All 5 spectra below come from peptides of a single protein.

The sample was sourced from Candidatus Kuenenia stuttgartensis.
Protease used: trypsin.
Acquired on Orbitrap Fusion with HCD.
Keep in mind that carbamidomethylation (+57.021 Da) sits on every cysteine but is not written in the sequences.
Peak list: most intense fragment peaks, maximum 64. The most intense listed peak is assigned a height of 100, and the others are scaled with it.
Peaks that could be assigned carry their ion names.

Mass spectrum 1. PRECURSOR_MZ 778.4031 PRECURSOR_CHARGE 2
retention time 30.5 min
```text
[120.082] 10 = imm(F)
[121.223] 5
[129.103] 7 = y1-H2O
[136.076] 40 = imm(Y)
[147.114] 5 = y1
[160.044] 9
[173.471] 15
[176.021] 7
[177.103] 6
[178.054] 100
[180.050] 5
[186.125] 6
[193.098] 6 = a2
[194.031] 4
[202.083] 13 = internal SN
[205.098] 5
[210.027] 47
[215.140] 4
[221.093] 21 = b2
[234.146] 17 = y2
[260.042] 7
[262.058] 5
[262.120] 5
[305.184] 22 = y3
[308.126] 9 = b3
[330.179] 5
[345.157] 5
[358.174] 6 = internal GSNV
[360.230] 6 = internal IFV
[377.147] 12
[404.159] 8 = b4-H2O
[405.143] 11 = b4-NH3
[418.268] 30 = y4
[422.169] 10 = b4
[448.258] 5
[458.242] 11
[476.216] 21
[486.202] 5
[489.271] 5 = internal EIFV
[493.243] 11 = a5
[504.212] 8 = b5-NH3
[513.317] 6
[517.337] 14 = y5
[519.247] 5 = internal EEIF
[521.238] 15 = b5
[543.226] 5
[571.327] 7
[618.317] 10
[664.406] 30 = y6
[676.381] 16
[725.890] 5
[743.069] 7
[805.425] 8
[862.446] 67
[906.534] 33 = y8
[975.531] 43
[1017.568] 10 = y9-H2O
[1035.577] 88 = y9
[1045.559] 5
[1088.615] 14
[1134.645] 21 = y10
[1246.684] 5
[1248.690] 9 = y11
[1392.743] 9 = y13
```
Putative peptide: YGSNVEEIFVLASK
Match confidence: 99%

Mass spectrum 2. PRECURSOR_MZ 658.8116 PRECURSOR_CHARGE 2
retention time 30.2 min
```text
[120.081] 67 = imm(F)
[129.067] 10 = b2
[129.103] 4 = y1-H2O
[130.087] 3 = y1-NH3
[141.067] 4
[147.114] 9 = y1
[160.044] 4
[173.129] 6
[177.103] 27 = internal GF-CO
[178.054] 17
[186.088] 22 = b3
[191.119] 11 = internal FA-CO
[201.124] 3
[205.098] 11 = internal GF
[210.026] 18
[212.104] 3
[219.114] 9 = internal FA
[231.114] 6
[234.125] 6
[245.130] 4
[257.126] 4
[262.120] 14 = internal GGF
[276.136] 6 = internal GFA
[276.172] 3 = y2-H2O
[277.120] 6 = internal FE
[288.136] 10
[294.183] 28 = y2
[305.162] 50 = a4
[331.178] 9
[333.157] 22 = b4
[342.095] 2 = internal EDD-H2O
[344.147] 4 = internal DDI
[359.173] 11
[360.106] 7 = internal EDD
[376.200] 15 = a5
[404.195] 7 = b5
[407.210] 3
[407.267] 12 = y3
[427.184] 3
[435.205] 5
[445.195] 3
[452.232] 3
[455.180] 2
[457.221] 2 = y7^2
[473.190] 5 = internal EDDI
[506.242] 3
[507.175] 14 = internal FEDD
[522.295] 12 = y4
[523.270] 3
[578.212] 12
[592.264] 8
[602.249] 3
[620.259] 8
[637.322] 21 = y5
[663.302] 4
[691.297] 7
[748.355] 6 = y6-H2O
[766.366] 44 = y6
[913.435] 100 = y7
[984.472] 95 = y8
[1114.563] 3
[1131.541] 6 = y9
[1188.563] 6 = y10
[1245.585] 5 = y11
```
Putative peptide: AGGFAFEDDIFK
Match confidence: 99%

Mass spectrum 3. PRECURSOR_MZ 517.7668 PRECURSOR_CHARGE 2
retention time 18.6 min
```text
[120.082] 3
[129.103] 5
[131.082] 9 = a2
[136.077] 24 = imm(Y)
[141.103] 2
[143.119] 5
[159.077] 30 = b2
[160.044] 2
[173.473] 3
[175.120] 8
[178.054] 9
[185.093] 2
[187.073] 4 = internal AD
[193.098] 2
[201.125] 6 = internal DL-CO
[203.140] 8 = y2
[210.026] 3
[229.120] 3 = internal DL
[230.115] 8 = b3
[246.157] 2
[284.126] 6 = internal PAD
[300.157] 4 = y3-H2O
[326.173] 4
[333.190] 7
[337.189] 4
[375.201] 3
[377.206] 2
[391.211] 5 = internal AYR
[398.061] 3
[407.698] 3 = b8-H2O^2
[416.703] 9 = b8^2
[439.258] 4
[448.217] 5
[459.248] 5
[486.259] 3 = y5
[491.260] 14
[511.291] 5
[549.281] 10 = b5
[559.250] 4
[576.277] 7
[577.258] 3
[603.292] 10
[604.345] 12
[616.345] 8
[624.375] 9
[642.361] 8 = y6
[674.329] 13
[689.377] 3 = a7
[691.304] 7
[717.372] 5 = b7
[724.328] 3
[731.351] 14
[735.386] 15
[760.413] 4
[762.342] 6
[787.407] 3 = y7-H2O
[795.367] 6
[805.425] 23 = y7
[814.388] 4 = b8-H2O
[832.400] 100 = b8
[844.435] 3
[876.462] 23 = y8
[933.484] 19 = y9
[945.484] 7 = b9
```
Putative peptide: TGAYRPADLA
Match confidence: 99%

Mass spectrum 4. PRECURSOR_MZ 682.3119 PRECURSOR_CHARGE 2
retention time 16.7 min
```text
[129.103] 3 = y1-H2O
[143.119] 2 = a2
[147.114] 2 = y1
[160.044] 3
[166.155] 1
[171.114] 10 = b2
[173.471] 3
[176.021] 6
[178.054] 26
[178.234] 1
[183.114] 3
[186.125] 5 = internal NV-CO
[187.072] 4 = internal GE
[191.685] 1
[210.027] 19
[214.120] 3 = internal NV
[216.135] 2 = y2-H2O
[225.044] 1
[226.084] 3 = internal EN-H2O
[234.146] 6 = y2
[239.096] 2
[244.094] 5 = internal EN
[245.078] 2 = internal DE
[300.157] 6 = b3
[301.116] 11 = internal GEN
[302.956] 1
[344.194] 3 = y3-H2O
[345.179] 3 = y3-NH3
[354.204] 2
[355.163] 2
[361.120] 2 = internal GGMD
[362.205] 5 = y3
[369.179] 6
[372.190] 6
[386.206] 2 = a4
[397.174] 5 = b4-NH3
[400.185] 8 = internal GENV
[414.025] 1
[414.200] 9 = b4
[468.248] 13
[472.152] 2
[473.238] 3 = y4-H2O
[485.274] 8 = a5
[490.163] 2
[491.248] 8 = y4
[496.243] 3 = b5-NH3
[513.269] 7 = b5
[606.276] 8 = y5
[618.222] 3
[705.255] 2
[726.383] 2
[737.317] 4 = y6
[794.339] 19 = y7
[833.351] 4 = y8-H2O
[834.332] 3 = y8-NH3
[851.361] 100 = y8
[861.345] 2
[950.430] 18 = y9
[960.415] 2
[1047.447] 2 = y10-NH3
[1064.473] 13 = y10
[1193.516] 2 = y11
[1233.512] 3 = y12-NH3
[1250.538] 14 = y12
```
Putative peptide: IGENVGGMDEQSK
Match confidence: 99%

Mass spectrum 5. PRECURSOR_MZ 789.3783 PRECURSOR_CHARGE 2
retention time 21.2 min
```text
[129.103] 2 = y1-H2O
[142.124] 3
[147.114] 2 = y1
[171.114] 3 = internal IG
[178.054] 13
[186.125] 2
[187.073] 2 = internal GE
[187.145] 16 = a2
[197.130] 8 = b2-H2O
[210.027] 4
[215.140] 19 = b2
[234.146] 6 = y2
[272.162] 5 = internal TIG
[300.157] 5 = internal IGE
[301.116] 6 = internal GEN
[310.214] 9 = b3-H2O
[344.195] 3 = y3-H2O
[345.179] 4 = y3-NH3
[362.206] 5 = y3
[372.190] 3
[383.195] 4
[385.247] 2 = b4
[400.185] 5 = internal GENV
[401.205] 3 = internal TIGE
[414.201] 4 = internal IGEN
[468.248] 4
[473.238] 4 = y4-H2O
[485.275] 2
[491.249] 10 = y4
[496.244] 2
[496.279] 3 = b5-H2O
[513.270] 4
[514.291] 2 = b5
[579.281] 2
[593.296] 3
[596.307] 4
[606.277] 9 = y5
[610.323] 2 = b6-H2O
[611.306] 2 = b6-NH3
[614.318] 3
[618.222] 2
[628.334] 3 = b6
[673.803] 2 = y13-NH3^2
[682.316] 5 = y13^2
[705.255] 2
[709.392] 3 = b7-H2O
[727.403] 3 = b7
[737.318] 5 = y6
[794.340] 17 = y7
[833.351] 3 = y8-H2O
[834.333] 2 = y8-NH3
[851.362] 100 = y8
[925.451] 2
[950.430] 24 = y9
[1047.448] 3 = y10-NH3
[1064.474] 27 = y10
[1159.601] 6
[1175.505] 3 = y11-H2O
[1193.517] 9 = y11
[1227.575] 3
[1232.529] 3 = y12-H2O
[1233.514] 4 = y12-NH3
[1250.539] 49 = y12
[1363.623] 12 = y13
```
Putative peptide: LTIGENVGGMDEQSK
Match confidence: 99%

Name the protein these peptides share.
Glutamate synthase (NADPH) large chain (KsCSTR_24380, Q1Q3W5, Kuenenia stuttgartiensis).

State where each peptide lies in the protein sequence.
LTIGENVGGMDEQSK (147-161), IGENVGGMDEQSK (149-161), TGAYRPADLA (303-312), AGGFAFEDDIFK (377-388), YGSNVEEIFVLASK (432-445).

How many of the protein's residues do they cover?
9% of the sequence (51 out of 579 residues).